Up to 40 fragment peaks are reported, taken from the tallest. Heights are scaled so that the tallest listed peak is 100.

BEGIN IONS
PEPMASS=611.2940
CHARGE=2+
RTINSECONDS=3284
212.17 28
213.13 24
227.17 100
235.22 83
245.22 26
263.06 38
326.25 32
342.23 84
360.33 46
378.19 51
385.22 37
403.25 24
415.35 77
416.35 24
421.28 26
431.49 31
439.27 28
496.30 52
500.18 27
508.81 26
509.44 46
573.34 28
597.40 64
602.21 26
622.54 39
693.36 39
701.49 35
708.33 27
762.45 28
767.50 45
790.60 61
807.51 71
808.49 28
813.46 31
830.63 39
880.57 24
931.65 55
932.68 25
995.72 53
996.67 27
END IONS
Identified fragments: 415.35 -> y4; 263.06 -> b2; 378.19 -> b3; 509.44 -> b4; 622.54 -> b5; 693.36 -> b6; 807.51 -> b7; 245.22 -> b2-H2O; 360.33 -> b3-H2O; 235.22 -> a2; 602.21 -> parent-H2O^2; 416.35 -> y4 iso1; 808.49 -> b7 iso1
Peptide: YVDMIANPEVA (0.95)
Chemical formula: C54H84N12O18S | Theoretical neutral mass: 1220.5747 Da | Bonds covered: 6 of 10 | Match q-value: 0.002

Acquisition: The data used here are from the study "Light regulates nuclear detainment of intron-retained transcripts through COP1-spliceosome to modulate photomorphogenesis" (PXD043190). The sample comes from Arabidopsis thaliana. Conditions of this sample: genotype: DCS4 overexpression (Flag tag); treatment: immunoprecipitation bait DCS4 (Flag tag). The peptides come from proteins digested with trypsin. Acquisition details: instrument Orbitrap Fusion, fragmentation HCD. Fragment m/z values are accurate only to about 0.5.